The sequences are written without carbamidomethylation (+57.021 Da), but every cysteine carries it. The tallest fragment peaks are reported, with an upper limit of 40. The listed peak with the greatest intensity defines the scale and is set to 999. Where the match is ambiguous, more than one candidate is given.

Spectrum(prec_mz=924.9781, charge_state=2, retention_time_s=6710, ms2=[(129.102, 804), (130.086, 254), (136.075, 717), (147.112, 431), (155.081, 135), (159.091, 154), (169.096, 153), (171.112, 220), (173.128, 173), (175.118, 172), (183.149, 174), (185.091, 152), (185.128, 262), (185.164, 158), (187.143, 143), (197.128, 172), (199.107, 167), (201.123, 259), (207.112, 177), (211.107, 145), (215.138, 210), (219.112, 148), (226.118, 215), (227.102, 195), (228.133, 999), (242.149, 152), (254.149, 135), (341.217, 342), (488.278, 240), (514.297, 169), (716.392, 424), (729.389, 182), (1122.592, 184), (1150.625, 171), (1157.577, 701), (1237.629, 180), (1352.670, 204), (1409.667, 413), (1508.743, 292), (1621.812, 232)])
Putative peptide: VQIVGDDFFVTNPERL
Est. probability: 50%
Not ruled out: VQLVGDDFFVTNPERL (50%)
Precursor neutral mass: 1847.942 Da
Peak assignments, assuming the first:
| m/z | ion |
|---|---|
| 514.30 | y4 |
| 729.39 | y6 |
| 1122.59 | y9 |
| 1237.63 | y10 |
| 1409.67 | y12 |
| 1508.74 | y13 |
| 1621.81 | y14 |
| 228.13 | b2 |
| 341.22 | b3 |
| 211.11 | b2-17 |

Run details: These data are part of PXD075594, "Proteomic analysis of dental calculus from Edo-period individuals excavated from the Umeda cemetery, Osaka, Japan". Palaeoproteomic analysis of dental calculus from premodern commoners buried in an urban cemetery, used to identify dietary proteins and assess the accessibility of food items. Calculus from each individual was extracted separately, and EDTA and pellet fractions were analysed by LC-MS/MS alongside bone collagen stable isotope analysis. enzyme=trypsin. Instrument used: Q Exactive Plus. Fragmentation used: HCD.